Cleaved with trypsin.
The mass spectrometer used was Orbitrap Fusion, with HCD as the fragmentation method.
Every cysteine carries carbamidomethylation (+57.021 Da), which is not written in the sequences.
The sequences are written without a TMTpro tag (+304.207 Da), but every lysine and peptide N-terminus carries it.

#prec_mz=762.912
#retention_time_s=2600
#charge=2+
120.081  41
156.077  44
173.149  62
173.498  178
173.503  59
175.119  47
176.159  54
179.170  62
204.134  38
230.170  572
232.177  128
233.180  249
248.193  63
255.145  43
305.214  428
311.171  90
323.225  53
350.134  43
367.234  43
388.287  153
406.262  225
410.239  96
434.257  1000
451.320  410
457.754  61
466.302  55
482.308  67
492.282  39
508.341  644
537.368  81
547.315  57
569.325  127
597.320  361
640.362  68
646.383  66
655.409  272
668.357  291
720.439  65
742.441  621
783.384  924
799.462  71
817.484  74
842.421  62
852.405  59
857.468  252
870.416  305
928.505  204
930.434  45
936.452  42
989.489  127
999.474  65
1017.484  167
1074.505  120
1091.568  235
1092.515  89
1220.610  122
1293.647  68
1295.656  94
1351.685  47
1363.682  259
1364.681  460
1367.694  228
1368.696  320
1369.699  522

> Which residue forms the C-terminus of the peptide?
Lysine [K].

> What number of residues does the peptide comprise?
A total of 8 residues.

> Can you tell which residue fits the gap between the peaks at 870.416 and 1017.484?
Difference 147.068, in line with phenylalanine (F) (residue mass 147.068).

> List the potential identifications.
EYADSFGK 99%

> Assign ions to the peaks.
120.081 is imm(F), 305.214 is cleaved tag, 350.134 is internal-YAD, 406.262 is a1, 434.257 is b1, 451.320 is y1, 508.341 is y2, 569.325 is a2, 597.320 is b2, 640.362 is a3, 655.409 is y3, 668.357 is b3, 742.441 is y4, 783.384 is b4, 842.421 is a5, 852.405 is b5-H2O, 857.468 is y5, 870.416 is b5, 928.505 is y6, 989.489 is a6, 999.474 is b6-H2O, 1017.484 is b6, 1074.505 is b7, 1091.568 is y7

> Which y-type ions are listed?
y1, y2, y3, y4, y5, y6 and y7.